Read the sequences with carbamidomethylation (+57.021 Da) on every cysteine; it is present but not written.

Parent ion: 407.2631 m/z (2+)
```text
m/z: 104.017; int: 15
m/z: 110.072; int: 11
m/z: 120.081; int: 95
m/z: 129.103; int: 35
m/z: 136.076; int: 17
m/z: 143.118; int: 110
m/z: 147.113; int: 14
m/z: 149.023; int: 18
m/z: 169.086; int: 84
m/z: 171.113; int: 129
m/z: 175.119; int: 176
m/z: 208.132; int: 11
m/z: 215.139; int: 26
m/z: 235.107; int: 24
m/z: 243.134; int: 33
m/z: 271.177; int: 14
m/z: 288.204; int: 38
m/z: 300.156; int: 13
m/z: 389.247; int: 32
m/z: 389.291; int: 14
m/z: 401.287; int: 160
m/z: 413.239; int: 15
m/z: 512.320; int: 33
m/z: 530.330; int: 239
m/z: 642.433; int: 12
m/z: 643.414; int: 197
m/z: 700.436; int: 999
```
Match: IGLELLR (prob. 0.99)
Mods: none | Monoisotopic mass: 812.5120 Da | Precursor error: -0.4 ppm | Bonds covered: 6 of 6 | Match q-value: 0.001 | Precursor neutral mass: 812.512 Da
Ions assigned:
```text
m/z: 104.017; int: 15; ann: unassigned
m/z: 110.072; int: 11; ann: unassigned
m/z: 120.081; int: 95; ann: unassigned
m/z: 129.103; int: 35; ann: unassigned
m/z: 136.076; int: 17; ann: unassigned
m/z: 143.118; int: 110; ann: a2
m/z: 147.113; int: 14; ann: unassigned
m/z: 149.023; int: 18; ann: unassigned
m/z: 169.086; int: 84; ann: unassigned
m/z: 171.113; int: 129; ann: b2
m/z: 175.119; int: 176; ann: y1
m/z: 208.132; int: 11; ann: unassigned
m/z: 215.139; int: 26; ann: LE-CO internal
m/z: 235.107; int: 24; ann: unassigned
m/z: 243.134; int: 33; ann: LE internal
m/z: 271.177; int: 14; ann: y2-NH3
m/z: 288.204; int: 38; ann: y2
m/z: 300.156; int: 13; ann: GLE internal
m/z: 389.247; int: 32; ann: unassigned
m/z: 389.291; int: 14; ann: unassigned
m/z: 401.287; int: 160; ann: y3
m/z: 413.239; int: 15; ann: b4
m/z: 512.320; int: 33; ann: y4-H2O
m/z: 530.330; int: 239; ann: y4
m/z: 642.433; int: 12; ann: unassigned
m/z: 643.414; int: 197; ann: y5
m/z: 700.436; int: 999; ann: y6
```

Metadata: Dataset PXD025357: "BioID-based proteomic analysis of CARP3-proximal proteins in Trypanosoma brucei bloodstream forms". This sample is of Trypanosoma brucei origin. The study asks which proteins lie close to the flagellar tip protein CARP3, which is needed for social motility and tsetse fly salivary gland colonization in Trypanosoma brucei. Experimental condition: material: cells; time: bloodstream form. The digest was prepared with trypsin. Recorded on Q Exactive. Charge deconvolution was applied to those fragments whose charge was readable.